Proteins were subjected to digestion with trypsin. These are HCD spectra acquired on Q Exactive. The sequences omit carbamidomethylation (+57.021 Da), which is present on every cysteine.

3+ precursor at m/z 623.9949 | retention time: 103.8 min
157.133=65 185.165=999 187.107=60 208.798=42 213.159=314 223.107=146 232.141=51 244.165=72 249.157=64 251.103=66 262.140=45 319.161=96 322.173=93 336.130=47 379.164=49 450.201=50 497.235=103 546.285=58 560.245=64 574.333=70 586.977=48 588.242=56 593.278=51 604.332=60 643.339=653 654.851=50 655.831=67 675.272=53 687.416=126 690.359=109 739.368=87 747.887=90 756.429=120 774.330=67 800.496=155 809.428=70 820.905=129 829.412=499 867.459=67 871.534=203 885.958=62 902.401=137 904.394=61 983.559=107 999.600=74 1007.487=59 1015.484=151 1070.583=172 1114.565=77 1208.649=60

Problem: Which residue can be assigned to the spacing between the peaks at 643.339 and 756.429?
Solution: Observed 113.090, residue mass 113.084, matched to leucine or isoleucine (L/I).

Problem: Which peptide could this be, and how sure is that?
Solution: VIYDATHSVQLPGGLGDK
Posterior probability: 0.99
Competing matches: none close

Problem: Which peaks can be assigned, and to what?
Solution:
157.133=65 [n/a] 185.165=999 [a2] 187.107=60 [internal-SV] 208.798=42 [n/a] 213.159=314 [b2] 223.107=146 [n/a] 232.141=51 [n/a] 244.165=72 [n/a] 249.157=64 [n/a] 251.103=66 [n/a] 262.140=45 [y2] 319.161=96 [y3] 322.173=93 [y7 2+] 336.130=47 [n/a] 379.164=49 [n/a] 450.201=50 [n/a] 497.235=103 [internal-PGGLGD] 546.285=58 [y6] 560.245=64 [n/a] 574.333=70 [n/a] 586.977=48 [n/a] 588.242=56 [n/a] 593.278=51 [n/a] 604.332=60 [y12 2+] 643.339=653 [y7] 654.851=50 [y13 2+] 655.831=67 [n/a] 675.272=53 [n/a] 687.416=126 [n/a] 690.359=109 [y14 2+] 739.368=87 [y15-NH3 2+] 747.887=90 [y15 2+] 756.429=120 [y8] 774.330=67 [n/a] 800.496=155 [n/a] 809.428=70 [n/a] 820.905=129 [y16-NH3 2+] 829.412=499 [y16 2+] 867.459=67 [y9-NH3] 871.534=203 [n/a] 885.958=62 [y17 2+] 902.401=137 [n/a] 904.394=61 [n/a] 983.559=107 [y10] 999.600=74 [n/a] 1007.487=59 [n/a] 1015.484=151 [n/a] 1070.583=172 [y11] 1114.565=77 [b10] 1208.649=60 [n/a]